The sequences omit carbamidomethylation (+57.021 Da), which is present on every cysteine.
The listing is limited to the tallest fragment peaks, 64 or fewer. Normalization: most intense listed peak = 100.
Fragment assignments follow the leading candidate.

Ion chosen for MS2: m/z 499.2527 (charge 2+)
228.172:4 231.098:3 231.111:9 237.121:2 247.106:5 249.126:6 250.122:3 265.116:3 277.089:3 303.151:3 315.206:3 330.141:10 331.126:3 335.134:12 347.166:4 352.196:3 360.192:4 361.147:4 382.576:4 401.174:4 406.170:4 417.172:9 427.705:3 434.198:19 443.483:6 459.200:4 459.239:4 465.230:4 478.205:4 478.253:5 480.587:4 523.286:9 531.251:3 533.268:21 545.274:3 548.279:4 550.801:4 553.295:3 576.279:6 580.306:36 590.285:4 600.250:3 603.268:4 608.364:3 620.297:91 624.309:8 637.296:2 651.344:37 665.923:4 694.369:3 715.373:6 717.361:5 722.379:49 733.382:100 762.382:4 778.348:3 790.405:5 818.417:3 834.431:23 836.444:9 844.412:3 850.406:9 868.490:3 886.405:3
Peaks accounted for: 237.121 is a(2), 247.106 is b(2)-H2O, 265.116 is b(2), 330.141 is y(3)-NH3, 347.166 is y(3), 360.192 is b(3)-H2O, 417.172 is y(4)-NH3, 434.198 is y(4), 465.230 is b(4), 533.268 is y(5), 603.268 is y(6)-NH3, 620.297 is y(6), 651.344 is b(6), 715.373 is y(7)-H2O, 733.382 is y(7), 834.431 is y(8)
Proposed sequence: YTLSVSGDR
Probability: 99%
Theoretical neutral mass: 996.4876 Da
Mass error: +3.2 ppm
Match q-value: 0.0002
From protein: Mitotic checkpoint protein BUB3 (Bub3, Q9WVA3)
Species: Mus musculus
Observed mass: 996.491 Da

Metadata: The material is from Mus musculus. The study examines the role of Lima1 in mouse embryos and pluripotent stem cells, including its control by the naive pluripotency circuit and its function in membrane blebbing and mitochondrial energetics. This proteomics dataset identifies potential Lima1 interactors by proximity-dependent biotinylation followed by enrichment of biotinylated peptides. Recorded for this sample: treatment: proximity-dependent biotinylation of Lima1 interactors; extract: anti-biotin antibody enrichment of biotinylated peptides. enzyme=trypsin. MS instrument: timsTOF Pro. The software merged each recognised isotope cluster into one peak at charge 1.